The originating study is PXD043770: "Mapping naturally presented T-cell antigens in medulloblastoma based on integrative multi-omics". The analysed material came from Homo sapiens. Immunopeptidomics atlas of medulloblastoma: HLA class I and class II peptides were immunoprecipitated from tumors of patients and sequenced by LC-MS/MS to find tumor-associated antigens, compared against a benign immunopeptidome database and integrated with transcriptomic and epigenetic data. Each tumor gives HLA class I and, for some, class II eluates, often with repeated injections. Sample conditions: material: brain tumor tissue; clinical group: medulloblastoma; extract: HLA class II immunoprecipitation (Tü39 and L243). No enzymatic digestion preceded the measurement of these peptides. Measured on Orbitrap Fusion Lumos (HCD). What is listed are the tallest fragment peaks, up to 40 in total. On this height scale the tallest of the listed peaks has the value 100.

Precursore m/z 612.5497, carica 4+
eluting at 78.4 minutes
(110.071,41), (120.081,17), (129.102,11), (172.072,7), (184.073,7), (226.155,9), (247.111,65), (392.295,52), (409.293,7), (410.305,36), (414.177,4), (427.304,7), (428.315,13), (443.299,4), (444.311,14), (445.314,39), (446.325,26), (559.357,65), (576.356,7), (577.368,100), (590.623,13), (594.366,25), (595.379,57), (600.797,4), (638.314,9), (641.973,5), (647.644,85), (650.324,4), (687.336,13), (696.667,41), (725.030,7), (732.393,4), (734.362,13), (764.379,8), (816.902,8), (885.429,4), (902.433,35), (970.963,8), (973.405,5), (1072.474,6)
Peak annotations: 247.11 is y2 +PM, 172.07 is b2 +GN, 973.41 is b9, 1072.47 is b10 +V, 650.32 is b12++ +KV, 764.38 is b14++ +LD, 902.43 is b16++ +FE, 970.96 is b17++ +H, 647.64 is b17+++, 696.67 is b18+++ +F, 734.36 is b19+++ +L, 414.18 is int. FEH, 110.07 is imm(H), 120.08 is imm(F)
Putative peptide: GNPKSDEMNVKVLDFEHFLPM
Estimated confidence: secure, 99%
Other possibilities: none
PTMs: none
Formula: C109H167N27O33S2
Error: +1.5 ppm
Matched intensity: 38%
Bonds covered: 9 of 20
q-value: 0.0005
Species: Homo sapiens